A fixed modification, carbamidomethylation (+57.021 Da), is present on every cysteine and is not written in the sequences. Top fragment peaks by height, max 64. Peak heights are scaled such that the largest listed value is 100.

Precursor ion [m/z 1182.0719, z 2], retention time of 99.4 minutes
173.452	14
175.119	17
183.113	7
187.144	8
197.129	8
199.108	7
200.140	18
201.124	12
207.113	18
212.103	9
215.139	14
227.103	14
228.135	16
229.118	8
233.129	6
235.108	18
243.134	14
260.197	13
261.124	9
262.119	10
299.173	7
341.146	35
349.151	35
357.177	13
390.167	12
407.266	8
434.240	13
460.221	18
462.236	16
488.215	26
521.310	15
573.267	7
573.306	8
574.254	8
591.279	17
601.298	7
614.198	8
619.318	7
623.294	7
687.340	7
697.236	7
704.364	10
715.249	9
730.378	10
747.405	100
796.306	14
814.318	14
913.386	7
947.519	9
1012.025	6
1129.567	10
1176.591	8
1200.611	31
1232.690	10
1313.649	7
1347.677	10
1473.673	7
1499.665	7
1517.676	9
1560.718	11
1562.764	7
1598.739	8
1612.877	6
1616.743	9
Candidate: SFNIELVSCHNDTVPENFLK (firm)
PTMs: only the fixed ones
Monoisotopic mass: 2362.1263 Da
Error: +1.2 ppm
Explained intensity: 70%
Source protein: Choline/ethanolamine kinase (HMPREF0397_0551, D5RBG6)
Protein positions: 406-425
Precursor neutral mass: 2362.129 Da
Stretches of unproven order: S1-F2, N11-D12, P15-E16, L19-K20
Matched peaks: {"y2": 260.197, "y3": 407.266, "y4": 521.310, "y6": 747.405, "y8": 947.519, "y10": 1176.591, "y11": 1313.649, "y12": 1473.673, "y13": 1560.718, "b2": 235.108, "b3": 349.151, "b4": 462.236, "b5": 591.279, "b6": 704.364, "b13": 1517.676, "b14": 1616.743, "y6-NH3": 730.378, "b5-H2O": 573.267, "b5-NH3": 574.254, "b6-NH3": 687.340, "b13-H2O": 1499.665, "b14-H2O": 1598.739, "a2": 207.113, "a4": 434.240, "int TV-H2O": 183.113, "int VP": 197.129, "int PE-CO": 199.108, "int NI-CO": 200.140, "int TV": 201.124, "int IE-CO": 215.139, "int PE": 227.103, "int NI": 228.135, "int IE": 243.134, "int FN": 262.119, "int PEN": 341.146, "int NIE": 357.177, "int LVSC": 460.221, "int PENF": 488.215, "int PENFL": 601.298}

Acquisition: Sample organism: Fusobacterium nucleatum subsp. nucleatum ATCC 23726. Recorded for this sample: strain: ATCC 23726; material: cells; genome: NZ_CP028109.1. Proteins were cut into peptides with trypsin. Precursors were fragmented using HCD; instrument: Orbitrap Fusion.